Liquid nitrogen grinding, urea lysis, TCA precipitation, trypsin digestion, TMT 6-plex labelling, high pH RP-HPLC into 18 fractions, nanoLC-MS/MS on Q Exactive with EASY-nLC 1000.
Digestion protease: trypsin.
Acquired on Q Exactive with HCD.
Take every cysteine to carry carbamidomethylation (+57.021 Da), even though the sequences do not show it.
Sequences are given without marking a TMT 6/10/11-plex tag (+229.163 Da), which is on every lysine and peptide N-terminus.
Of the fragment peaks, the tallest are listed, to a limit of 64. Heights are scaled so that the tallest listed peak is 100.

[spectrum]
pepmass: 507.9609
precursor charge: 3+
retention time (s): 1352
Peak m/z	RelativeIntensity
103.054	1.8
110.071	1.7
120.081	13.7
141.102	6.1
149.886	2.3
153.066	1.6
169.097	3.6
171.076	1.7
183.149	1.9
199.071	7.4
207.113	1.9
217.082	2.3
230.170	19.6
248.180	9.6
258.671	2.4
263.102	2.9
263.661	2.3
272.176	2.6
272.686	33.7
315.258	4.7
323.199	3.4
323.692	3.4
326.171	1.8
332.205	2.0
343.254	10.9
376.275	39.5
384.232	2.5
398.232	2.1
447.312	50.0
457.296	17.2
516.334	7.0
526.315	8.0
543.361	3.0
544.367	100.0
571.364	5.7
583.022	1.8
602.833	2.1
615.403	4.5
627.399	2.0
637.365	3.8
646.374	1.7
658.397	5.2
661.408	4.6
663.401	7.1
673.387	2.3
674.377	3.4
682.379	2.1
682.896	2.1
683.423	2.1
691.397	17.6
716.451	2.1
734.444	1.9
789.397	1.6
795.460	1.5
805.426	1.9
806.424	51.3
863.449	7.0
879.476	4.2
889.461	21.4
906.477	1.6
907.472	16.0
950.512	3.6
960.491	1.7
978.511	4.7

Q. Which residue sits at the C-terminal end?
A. It is lysine (K).

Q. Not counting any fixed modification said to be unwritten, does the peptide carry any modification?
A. None.

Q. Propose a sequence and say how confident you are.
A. INSFDTAPAK
Estimated confidence: 0.99

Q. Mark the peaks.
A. immonium F 120.08, int. AP-CO 141.10, int. AP 169.10, int. DT-H2O 199.07, int. DT 217.08, whole tag 230.17, int. FD 263.10, y3(2+) 272.69, a1 315.26, b1 343.25, y1 376.28, y2 447.31, b2 457.30, a3 516.33, b3-H2O 526.32, y3 544.37, y4 615.40, a4 663.40, b4-H2O 673.39, b4-NH3 674.38, b4 691.40, y5 716.45, b5-NH3 789.40, b5 806.42, a6 879.48, b6-H2O 889.46, b6 907.47, a7 950.51, b7-H2O 960.49, b7 978.51

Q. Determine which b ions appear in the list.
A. b1, b2, b4, b5, b6 and b7.

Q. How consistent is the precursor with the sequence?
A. m/z calculated: 507.9608. Resulting error: +0.3 ppm.

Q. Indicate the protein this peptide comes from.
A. Oxysterol-binding protein-related protein 3C (ORP3C, Q93Y40), residues 337 to 346 (shared; other genes: 2).

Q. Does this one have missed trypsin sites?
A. It has none.